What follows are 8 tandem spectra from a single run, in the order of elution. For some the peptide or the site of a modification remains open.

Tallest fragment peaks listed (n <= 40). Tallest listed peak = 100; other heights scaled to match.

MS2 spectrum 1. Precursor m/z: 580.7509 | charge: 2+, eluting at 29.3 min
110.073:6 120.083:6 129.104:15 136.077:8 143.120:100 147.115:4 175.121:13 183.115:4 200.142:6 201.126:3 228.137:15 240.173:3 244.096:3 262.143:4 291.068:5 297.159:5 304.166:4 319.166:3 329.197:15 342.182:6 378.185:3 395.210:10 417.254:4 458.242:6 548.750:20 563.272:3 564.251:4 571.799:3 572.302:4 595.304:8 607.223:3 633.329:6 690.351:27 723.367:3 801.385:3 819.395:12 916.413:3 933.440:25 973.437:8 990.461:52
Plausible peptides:
#1 (fo)-M(ox)DFQHEPGR, 40%
Peak annotations:
110.073 6 imm(H)
120.083 6 imm(F)
129.104 15 ?
136.077 8 ?
143.120 100 ?
147.115 4 ?
175.121 13 y(1)
183.115 4 ?
200.142 6 ?
201.126 3 ?
228.137 15 ?
240.173 3 ?
244.096 3 ?
262.143 4 ?
291.068 5 b(2)
297.159 5 ?
304.166 4 ?
319.166 3 ?
329.197 15 y(3)
342.182 6 ?
378.185 3 ?
395.210 10 ?
417.254 4 ?
458.242 6 y(4)
548.750 20 precursor-CH4SO²⁺
563.272 3 ?
564.251 4 ?
571.799 3 ?
572.302 4 ?
595.304 8 y(5)
607.223 3 ?
633.329 6 ?
690.351 27 ?
723.367 3 y(6)
801.385 3 ?
819.395 12 ?
916.413 3 ?
933.440 25 ?
973.437 8 ?
990.461 52 ?

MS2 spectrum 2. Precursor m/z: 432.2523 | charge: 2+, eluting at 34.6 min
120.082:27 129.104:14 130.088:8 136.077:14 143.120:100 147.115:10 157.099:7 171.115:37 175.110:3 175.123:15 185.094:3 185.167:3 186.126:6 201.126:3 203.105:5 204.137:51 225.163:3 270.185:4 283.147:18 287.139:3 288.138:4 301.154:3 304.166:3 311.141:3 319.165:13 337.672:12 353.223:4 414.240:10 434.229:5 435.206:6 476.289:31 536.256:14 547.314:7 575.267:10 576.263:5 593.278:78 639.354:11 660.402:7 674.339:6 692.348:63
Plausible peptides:
#1 TTLLSAEK via the M+1 peak, 55%
#2 TTIGETIK via the M+1 peak, 20%
The fragments do not clearly separate these candidates.
Peak annotations, assuming the first:
120.082 27 ?
129.104 14 y(1)-H2O
130.088 8 y(1)-NH3
136.077 14 ?
143.120 100 ?
147.115 10 y(1)
157.099 7 ?
171.115 37 ?
175.110 3 a(2)
175.123 15 ?
185.094 3 b(2)-H2O
185.167 3 ?
186.126 6 ?
201.126 3 ?
203.105 5 b(2)
204.137 51 ?
225.163 3 ?
270.185 4 ?
283.147 18 ?
287.139 3 ?
288.138 4 ?
301.154 3 ?
304.166 3 ?
311.141 3 ?
319.165 13 ?
337.672 12 ?
353.223 4 ?
414.240 10 ?
434.229 5 y(4)
435.206 6 ?
476.289 31 ?
536.256 14 ?
547.314 7 y(5)
575.267 10 ?
576.263 5 ?
593.278 78 ?
639.354 11 ?
660.402 7 y(6)
674.339 6 ?
692.348 63 ?

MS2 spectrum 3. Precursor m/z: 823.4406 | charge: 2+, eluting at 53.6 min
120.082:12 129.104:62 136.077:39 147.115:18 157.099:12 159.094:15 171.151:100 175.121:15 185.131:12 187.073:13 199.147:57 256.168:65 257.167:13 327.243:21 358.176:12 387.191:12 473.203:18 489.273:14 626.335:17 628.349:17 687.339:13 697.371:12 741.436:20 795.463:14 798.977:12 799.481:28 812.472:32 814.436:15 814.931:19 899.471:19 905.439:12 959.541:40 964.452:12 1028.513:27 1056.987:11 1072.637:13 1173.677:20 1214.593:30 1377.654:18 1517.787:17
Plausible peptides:
#1 KGGDDTLFALTN(-nh3)GVVR, 65%
Peak annotations:
120.082 12 imm(F)
129.104 62 ?
136.077 39 ?
147.115 18 ?
157.099 12 ?
159.094 15 ?
171.151 100 ?
175.121 15 y(1)
185.131 12 ?
187.073 13 ?
199.147 57 ?
256.168 65 internal GVV
257.167 13 y(2)-NH3
327.243 21 ?
358.176 12 b(4)
387.191 12 ?
473.203 18 b(5)
489.273 14 ?
626.335 17 ?
628.349 17 y(6)
687.339 13 b(7)
697.371 12 ?
741.436 20 y(7)
795.463 14 ?
798.977 12 ?
799.481 28 ?
812.472 32 y(8)
814.436 15 precursor-H2O²⁺
814.931 19 precursor-NH3²⁺
899.471 19 ?
905.439 12 b(9)
959.541 40 y(9)
964.452 12 ?
1028.513 27 ?
1056.987 11 ?
1072.637 13 y(10)
1173.677 20 y(11)
1214.593 30 ?
1377.654 18 ?
1517.787 17 y(15)

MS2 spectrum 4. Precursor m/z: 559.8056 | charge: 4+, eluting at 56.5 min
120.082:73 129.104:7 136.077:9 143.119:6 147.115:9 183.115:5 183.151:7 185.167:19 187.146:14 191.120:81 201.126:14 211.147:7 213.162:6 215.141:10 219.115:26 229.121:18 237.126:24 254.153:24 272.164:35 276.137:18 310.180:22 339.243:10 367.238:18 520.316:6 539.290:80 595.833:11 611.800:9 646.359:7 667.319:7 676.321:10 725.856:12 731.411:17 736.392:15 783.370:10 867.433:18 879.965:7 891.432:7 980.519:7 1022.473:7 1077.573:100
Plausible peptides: no confident match

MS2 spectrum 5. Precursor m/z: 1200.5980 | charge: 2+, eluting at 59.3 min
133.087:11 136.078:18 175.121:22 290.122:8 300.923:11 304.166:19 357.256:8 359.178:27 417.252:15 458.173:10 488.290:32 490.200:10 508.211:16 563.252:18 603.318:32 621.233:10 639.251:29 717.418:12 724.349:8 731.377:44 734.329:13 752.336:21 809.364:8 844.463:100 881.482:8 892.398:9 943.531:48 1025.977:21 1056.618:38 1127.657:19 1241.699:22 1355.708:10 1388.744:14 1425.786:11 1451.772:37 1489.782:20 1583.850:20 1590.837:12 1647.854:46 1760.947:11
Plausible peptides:
#1 ADYTGMLGTTM(ox)NALVLQDALER via the M+1 peak, 99%
Modifications: oxidation on M11; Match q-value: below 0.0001
Peak annotations:
133.087 11 ?
136.078 18 imm(Y)
175.121 22 y(1)
290.122 8 internal TGM
300.923 11 ?
304.166 19 y(2)
357.256 8 ?
359.178 27 internal GMLG
417.252 15 y(3)
458.173 10 ?
488.290 32 y(4)
490.200 10 b(5)-H2O
508.211 16 b(5)
563.252 18 ?
603.318 32 y(5)
621.233 10 ?
639.251 29 b(6)
717.418 12 ?
724.349 8 ?
731.377 44 y(6)
734.329 13 b(7)-H2O
752.336 21 b(7)
809.364 8 b(8)
844.463 100 y(7)
881.482 8 ?
892.398 9 b(9)-H2O
943.531 48 y(8)
1025.977 21 ?
1056.618 38 y(9)
1127.657 19 y(10)
1241.699 22 y(11)
1355.708 10 ?
1388.744 14 y(12)
1425.786 11 y(13)-CH4SO
1451.772 37 ?
1489.782 20 y(13)
1583.850 20 y(15)-CH4SO
1590.837 12 y(14)
1647.854 46 y(15)
1760.947 11 y(16)

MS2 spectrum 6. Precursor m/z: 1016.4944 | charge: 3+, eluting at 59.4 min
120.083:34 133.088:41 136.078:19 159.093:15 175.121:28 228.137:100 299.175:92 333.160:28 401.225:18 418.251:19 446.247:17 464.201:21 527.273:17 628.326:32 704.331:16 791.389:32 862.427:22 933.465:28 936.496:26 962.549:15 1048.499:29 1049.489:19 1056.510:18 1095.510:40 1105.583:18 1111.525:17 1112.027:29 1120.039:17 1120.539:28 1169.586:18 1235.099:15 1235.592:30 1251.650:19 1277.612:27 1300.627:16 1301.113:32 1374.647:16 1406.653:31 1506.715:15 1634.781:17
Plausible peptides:
#1 INAFMMVQNTYVQVETQDAAYTTNHR via the M+2 peak, 90%
Modifications: none; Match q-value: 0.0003
Peak annotations:
120.083 34 imm(F)
133.088 41 ?
136.078 19 imm(Y)
159.093 15 ?
175.121 28 y(1)
228.137 100 b(2)
299.175 92 b(3)
333.160 28 internal NAF
401.225 18 ?
418.251 19 a(4)
446.247 17 b(4)
464.201 21 internal NAFM
527.273 17 y(4)
628.326 32 y(5)
704.331 16 ?
791.389 32 y(6)
862.427 22 y(7)
933.465 28 y(8)
936.496 26 ?
962.549 15 ?
1048.499 29 y(9)
1049.489 19 ?
1056.510 18 ?
1095.510 40 ?
1105.583 18 ?
1111.525 17 y(19)-NH3²⁺
1112.027 29 y(19)-NH3²⁺ M+1
1120.039 17 y(19)²⁺
1120.539 28 y(19)²⁺ M+1
1169.586 18 ?
1235.099 15 y(21)²⁺
1235.592 30 y(21)²⁺ M+1
1251.650 19 ?
1277.612 27 y(11)
1300.627 16 y(22)²⁺
1301.113 32 ?
1374.647 16 ?
1406.653 31 y(12)
1506.715 15 ?
1634.781 17 ?

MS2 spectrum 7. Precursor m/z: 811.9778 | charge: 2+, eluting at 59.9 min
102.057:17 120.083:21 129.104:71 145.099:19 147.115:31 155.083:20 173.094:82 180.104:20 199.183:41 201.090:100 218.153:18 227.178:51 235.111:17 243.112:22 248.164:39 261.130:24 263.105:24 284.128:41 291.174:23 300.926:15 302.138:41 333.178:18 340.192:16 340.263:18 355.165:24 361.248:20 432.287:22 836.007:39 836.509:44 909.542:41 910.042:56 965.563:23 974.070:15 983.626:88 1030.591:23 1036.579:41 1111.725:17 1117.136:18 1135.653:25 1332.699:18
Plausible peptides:
#1 LLLM(ox)VSQLYIVDAK via the M+1 peak, 99%
Modifications: oxidation on M4; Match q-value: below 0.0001
Peak annotations:
102.057 17 ?
120.083 21 ?
129.104 71 y(1)-H2O
145.099 19 ?
147.115 31 y(1)
155.083 20 ?
173.094 82 ?
180.104 20 ?
199.183 41 a(2)
201.090 100 ?
218.153 18 y(2)
227.178 51 b(2)
235.111 17 ?
243.112 22 ?
248.164 39 ?
261.130 24 ?
263.105 24 ?
284.128 41 ?
291.174 23 ?
300.926 15 ?
302.138 41 ?
333.178 18 y(3)
340.192 16 ?
340.263 18 b(3)
355.165 24 ?
361.248 20 ?
432.287 22 ?
836.007 39 ?
836.509 44 ?
909.542 41 ?
910.042 56 ?
965.563 23 ?
974.070 15 ?
983.626 88 ?
1030.591 23 ?
1036.579 41 y(9)
1111.725 17 ?
1117.136 18 ?
1135.653 25 y(10)
1332.699 18 ?

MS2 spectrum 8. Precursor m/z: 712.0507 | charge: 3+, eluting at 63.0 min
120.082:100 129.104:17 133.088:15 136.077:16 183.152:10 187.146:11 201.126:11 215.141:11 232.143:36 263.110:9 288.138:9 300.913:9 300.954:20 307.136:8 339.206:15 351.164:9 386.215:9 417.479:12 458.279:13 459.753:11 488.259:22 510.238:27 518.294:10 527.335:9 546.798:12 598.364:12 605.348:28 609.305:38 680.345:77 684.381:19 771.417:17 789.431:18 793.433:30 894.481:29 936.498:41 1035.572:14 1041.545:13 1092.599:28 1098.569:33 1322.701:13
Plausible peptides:
#1 RSTIFPSFVGFTIAVYDGR via the M+1 peak, 99%
Modifications: none; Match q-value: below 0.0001
Peak annotations:
120.082 100 imm(F)
129.104 17 ?
133.088 15 ?
136.077 16 imm(Y)
183.152 10 ?
187.146 11 internal TI-CO
201.126 11 ?
215.141 11 internal TI
232.143 36 y(2)
263.110 9 ?
288.138 9 ?
300.913 9 ?
300.954 20 ?
307.136 8 ?
339.206 15 ?
351.164 9 ?
386.215 9 b(7)-H2O²⁺
417.479 12 ?
458.279 13 b(4)
459.753 11 b(8)-H2O²⁺
488.259 22 internal PSFVG
510.238 27 y(4)
518.294 10 b(9)²⁺
527.335 9 ?
546.798 12 b(10)²⁺
598.364 12 ?
605.348 28 b(5)
609.305 38 y(5)
680.345 77 y(6)
684.381 19 b(6)-H2O
771.417 17 b(7)-H2O
789.431 18 b(7)
793.433 30 y(7)
894.481 29 y(8)
936.498 41 b(8)
1035.572 14 b(9)
1041.545 13 y(9)
1092.599 28 b(10)
1098.569 33 y(10)
1322.701 13 b(12)-H2O

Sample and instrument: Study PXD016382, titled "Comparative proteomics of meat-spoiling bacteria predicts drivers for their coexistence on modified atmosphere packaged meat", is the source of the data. Experimental condition: material: bacterial cells; medium: meat simulation medium; time: exponential growth phase. Protease: trypsin. The measurements used Q Exactive HF-X as the mass spectrometer and HCD for fragmentation.